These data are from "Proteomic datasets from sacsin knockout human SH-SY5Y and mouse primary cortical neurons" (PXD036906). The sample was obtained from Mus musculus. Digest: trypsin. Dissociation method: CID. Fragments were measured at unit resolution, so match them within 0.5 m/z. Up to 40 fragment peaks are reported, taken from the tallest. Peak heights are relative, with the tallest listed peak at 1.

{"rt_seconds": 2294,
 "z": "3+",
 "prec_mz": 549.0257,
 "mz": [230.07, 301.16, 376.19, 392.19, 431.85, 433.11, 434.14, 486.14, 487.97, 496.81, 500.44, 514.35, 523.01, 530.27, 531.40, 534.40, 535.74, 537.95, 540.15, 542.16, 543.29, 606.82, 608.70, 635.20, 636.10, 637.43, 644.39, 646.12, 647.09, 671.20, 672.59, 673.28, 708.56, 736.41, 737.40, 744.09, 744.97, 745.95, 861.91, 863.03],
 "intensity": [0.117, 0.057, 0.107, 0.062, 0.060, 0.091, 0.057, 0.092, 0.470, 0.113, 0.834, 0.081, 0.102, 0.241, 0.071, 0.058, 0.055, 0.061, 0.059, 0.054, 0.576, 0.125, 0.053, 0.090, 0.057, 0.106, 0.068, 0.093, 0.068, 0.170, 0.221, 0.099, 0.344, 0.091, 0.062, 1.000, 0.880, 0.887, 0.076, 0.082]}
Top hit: [TMT6plex]-AAGIEIQK[TMT6plex]K[TMT6plex] - 99%
PTMs: a TMT 6/10/11-plex tag on the N-terminus, a TMT 6/10/11-plex tag on K8 and a TMT 6/10/11-plex tag on K9 | Chemical formula: C66[13C]12H136N15[15N]3O19 | Precursor mass error: +0.6 ppm | Matched intensity: 22% | Bond coverage: 6 of 8 | Neutral mass: 1644.055 Da | Stretches of unproven order: I6-K8
Annotated peaks:
376.19 → y1
487.97 → y4++
608.70 → y6++
637.43 → y7++
673.28 → y8++
301.16 → b1
542.16 → b4
671.20 → b5
635.20 → b8++
543.29 → prec-H2O+++